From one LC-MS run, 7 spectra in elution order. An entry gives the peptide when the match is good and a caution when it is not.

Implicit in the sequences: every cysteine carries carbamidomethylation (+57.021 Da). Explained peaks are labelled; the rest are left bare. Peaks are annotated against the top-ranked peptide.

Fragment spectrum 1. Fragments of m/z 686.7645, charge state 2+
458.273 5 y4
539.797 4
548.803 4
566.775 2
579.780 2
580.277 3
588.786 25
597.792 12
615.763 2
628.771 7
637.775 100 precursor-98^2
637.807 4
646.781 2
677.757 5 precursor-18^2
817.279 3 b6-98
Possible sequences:
1) S(ph)RS(ph)RTS(ph)PVSR (35%)
2) S(ph)RSRT(ph)S(ph)PVSR (10%)
3) SRS(ph)RT(ph)S(ph)PVSR (10%)
4) something else (45%)
The peaks do not settle the modification site.
Precursor neutral mass: 1371.514 Da

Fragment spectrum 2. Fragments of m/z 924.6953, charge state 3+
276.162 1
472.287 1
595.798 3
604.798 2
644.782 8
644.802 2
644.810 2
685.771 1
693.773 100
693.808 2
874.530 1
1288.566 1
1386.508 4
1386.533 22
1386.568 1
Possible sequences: unknown
Precursor neutral mass: 2771.064 Da

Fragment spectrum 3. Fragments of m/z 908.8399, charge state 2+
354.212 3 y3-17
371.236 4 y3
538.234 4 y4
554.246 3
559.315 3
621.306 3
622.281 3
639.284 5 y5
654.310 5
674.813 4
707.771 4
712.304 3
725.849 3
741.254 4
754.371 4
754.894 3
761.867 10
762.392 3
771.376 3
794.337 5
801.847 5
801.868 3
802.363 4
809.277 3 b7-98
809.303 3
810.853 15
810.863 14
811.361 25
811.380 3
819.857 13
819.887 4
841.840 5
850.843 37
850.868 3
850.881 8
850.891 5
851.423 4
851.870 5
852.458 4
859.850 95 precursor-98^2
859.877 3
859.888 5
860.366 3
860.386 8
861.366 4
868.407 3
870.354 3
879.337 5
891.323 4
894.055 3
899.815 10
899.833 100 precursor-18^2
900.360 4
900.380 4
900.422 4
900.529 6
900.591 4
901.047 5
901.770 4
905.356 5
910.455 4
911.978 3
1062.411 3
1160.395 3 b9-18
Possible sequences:
1) EAS(ph)RESS(ph)RDTS(ph)PVR (25%)
2) EAS(ph)RES(ph)SRDTS(ph)PVR (20%)
3) EASRES(ph)S(ph)RDTS(ph)PVR (15%)
4) something else (40%)
The peaks do not settle the modification site.
Precursor neutral mass: 1815.665 Da

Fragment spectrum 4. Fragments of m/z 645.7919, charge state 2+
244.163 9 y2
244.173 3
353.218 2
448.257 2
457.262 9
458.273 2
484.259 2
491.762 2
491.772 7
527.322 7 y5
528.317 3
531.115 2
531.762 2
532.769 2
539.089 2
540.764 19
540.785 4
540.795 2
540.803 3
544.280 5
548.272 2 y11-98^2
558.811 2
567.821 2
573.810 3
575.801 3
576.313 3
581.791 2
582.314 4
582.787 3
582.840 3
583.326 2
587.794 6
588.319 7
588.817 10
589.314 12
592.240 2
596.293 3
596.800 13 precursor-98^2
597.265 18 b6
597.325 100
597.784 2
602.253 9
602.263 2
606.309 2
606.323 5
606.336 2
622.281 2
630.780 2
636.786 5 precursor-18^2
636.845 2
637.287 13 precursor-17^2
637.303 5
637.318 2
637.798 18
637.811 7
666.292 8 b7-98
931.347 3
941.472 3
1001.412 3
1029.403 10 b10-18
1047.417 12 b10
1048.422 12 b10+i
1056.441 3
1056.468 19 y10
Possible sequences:
1) PHSSTSS(ph)PSVPK (40%)
2) PHSSTS(ph)SPSVPK (5%)
3) PHS(ph)STSSPSVPK (5%)
4) PHSS(ph)TSSPSVPK (5%)
5) something else (45%)
The peaks do not settle the modification site.
Precursor neutral mass: 1289.569 Da

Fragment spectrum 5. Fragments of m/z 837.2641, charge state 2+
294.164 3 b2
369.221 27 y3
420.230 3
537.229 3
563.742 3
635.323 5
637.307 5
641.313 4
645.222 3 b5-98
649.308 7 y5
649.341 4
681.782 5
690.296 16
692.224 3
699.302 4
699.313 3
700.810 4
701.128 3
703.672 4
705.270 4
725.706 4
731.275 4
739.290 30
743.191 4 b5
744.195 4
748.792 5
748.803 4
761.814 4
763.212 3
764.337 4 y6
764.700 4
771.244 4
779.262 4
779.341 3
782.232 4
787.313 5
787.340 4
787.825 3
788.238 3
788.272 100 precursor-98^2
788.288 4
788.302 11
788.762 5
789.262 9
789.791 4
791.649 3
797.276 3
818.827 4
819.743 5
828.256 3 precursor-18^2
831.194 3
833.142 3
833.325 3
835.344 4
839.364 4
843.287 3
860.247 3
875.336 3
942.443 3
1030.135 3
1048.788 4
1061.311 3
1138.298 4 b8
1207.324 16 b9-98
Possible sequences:
1) HRS(ph)S(ph)DS(ph)DLS(ph)PPR (95%)
From protein: BUD13 homolog (BUD13, Q9BRD0)
Precursor neutral mass: 1672.514 Da

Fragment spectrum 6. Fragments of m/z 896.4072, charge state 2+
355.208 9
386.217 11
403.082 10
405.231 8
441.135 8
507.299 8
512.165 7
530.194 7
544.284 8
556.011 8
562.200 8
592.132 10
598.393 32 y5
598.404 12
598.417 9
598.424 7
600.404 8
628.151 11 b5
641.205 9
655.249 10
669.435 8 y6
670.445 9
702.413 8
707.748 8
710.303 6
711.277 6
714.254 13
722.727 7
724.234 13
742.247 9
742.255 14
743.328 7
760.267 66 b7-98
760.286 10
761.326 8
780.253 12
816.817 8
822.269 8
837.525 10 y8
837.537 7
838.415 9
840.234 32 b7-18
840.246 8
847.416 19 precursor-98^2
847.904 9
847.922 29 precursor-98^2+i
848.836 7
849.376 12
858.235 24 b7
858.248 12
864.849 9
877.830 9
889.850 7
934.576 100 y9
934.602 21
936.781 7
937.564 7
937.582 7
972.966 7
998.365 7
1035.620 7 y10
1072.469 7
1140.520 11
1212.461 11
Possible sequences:
1) ESES(ph)DETPPAAPQLIK (55%)
2) ES(ph)ESDETPPAAPQLIK (35%)
The peaks do not settle the modification site.
From protein: H/ACA ribonucleoprotein complex subunit DKC1 (DKC1, O60832)
Precursor neutral mass: 1790.800 Da

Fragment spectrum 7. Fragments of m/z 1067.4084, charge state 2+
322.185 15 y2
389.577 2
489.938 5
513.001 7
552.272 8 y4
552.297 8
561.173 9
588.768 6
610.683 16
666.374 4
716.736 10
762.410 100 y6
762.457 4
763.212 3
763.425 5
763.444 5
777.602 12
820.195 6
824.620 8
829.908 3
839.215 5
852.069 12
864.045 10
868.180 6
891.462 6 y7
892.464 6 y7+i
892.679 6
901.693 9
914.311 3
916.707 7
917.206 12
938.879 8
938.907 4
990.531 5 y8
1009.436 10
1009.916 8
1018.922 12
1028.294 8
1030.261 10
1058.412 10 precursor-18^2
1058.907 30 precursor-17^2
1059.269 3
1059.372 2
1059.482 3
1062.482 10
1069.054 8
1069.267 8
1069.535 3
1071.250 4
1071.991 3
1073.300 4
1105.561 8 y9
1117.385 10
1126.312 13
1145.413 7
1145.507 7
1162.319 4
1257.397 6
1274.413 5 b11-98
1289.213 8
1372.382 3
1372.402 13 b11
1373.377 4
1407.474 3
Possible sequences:
1) EEEEDS(ph)DDDVEPITEFR (85%)
2) something else (15%)
From protein: Methylosome subunit pICln (CLNS1A, P54105)
Precursor neutral mass: 2132.802 Da

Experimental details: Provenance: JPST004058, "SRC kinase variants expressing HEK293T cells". Sample organism: Homo sapiens. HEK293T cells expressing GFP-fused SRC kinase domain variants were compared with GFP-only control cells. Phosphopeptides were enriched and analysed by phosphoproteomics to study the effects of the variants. Recorded for this sample: strain: HEK293T; material: cell lysate; extract: TiO2 phosphopeptide enrichment. Digestion protease: trypsin.